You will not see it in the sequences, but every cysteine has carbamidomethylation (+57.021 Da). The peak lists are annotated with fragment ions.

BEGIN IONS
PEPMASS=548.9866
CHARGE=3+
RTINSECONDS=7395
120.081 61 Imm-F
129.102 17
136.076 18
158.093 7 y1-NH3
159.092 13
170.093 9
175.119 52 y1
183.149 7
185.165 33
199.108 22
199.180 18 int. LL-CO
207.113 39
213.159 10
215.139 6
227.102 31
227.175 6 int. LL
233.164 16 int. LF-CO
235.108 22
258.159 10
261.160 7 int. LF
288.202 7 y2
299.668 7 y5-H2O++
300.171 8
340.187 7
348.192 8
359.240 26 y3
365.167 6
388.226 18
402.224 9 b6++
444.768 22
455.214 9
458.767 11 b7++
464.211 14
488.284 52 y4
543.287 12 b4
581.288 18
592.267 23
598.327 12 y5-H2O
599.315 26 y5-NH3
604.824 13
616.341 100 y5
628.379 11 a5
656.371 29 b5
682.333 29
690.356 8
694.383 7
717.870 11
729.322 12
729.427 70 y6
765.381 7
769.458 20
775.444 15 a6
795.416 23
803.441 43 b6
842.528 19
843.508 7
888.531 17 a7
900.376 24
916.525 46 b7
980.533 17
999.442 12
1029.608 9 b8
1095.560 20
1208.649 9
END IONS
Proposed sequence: KREELFLLQEALR
Probability: 99%
Modified residues: none | Bonds covered: 9 of 12 | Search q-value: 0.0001 | Protein's organism: Mus musculus | Measured neutral mass: 1643.938 Da | Residues the ladder does not order: K1-E4

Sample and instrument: The biological material was derived from Mus musculus. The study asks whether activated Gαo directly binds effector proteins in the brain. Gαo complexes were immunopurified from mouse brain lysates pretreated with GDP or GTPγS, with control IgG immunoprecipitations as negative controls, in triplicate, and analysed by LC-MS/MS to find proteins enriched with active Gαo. Sample conditions: material: whole brain lysate immunoprecipitate; treatment: control IgG IP; extract: gel plug in-gel tryptic digest. Protein digestion was performed with trypsin. Fragmentation was carried out by HCD, with Q Exactive Plus as the instrument.